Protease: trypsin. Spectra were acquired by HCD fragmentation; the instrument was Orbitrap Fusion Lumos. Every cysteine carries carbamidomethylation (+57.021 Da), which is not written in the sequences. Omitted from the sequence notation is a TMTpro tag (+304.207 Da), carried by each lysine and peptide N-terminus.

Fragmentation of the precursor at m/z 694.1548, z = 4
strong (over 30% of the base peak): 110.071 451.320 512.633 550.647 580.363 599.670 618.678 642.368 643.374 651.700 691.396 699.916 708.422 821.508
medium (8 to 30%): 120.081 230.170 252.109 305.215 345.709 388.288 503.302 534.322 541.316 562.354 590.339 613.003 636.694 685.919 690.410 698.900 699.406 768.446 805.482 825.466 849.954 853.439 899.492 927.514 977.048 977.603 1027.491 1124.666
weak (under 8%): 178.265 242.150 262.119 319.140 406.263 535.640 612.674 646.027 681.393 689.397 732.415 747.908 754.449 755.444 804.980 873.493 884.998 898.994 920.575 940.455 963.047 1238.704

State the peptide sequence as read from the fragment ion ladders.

The 4+ precursor at m/z 694.1548 corresponds to a neutral mass of 2772.590 Da.

The y series is read from the C-terminus and starts from water plus a proton (19.018):
y1 451.320: +432.302 = K(+304.21)
y2 580.363: +129.043 = E
y3 708.422: +128.059 = Q
y4 821.508: +113.086 = L/I
y5 920.575: +99.067 = V
y6 977.603: +57.028 = G
y7 1124.666: +147.063 = F
y8 1238.704: +114.038 = N
What remains between the final y ion and the whole peptide (MH+)? 1534.89 = a gap, not read here

b series, reading in from the N-terminus, initial value a proton (1.007):
b1 406.263: +405.256 = T with the terminal +304.21
b2 534.322: +128.059 = Q
b3 681.393: +147.071 = F
b5 853.439: +172.046 = a gap, perhaps D + G

From b 853.439, y 1238.704 and the neutral mass: 682.46 = a gap, not read here

These steps get as far as TQF[gap 172.046][gap 682.46]NFGVLQEK, leaving the gaps open. L = Leu or Ile.

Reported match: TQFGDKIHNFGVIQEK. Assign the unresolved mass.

The gap of 172.046 is GD, calculated 172.048.
The gap of 682.46 is K(+304.21)IH, calculated 682.445.
Its calculated mass is 2772.574 Da, and the precursor gives 2772.590.

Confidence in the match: 99%
Matched peaks: H immonium = 110.071; F immonium = 120.081; internal IQ = 242.150; internal HN = 252.109; internal NF = 262.119; intact tag = 305.215; internal NFG = 319.140; y3-H2O++ = 345.709; b1 = 406.263; y1 = 451.320; b8+++ = 512.633; b2 = 534.322; b9+++ = 550.647; y2-H2O = 562.354; y2 = 580.363; b10+++ = 599.670; b11+++ = 618.678; b6++ = 643.374; b12+++ = 651.700; b3 = 681.393; b13+++ = 689.397; y3-H2O = 690.410; y3-NH3 = 691.396; b7++ = 699.916; y3 = 708.422; b8++ = 768.446; y4 = 821.508; b9++ = 825.466; b5 = 853.439; b10++ = 898.994; b10++ iso1 = 899.492; y5 = 920.575; b11++ = 927.514; b12++ = 977.048; y6 = 977.603; y7 = 1124.666; y8 = 1238.704